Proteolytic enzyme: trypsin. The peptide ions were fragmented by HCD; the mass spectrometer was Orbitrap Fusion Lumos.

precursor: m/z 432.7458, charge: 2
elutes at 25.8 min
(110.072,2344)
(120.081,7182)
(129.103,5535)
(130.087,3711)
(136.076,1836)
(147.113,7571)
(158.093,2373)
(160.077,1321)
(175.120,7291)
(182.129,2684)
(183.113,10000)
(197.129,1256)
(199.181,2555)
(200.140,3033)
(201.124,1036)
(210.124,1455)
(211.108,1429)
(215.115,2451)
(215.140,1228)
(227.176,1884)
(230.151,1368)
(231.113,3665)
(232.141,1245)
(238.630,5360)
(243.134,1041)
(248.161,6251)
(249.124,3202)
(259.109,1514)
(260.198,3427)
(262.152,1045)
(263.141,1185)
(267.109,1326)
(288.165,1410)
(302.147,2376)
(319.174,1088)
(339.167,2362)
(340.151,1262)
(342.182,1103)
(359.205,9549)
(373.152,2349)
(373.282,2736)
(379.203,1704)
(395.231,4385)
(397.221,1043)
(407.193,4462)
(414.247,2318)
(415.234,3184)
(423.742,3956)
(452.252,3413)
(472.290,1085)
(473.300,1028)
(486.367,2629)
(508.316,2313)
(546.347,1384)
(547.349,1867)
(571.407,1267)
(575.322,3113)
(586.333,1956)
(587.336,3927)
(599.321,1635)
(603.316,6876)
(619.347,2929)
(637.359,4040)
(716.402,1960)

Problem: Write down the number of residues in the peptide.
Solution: Peptide length = 7 residues.

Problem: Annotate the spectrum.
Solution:
147.113	y1 +K
248.161	y2 +T
395.231	y3 +F
508.316	y4 +L
637.359	y5 +E
129.103	y1-H2O
130.087	y1-NH3
230.151	y2-H2O
619.347	y5-H2O
210.124	b2-H2O
211.108	b2-NH3
339.167	b3-H2O
340.151	b3-NH3
452.252	b4-H2O
599.321	b5-H2O
200.140	a2
423.742	prec-H2O 2+
120.081	imm. F

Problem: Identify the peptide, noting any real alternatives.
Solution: QVELFTK
Estimated probability: 0.99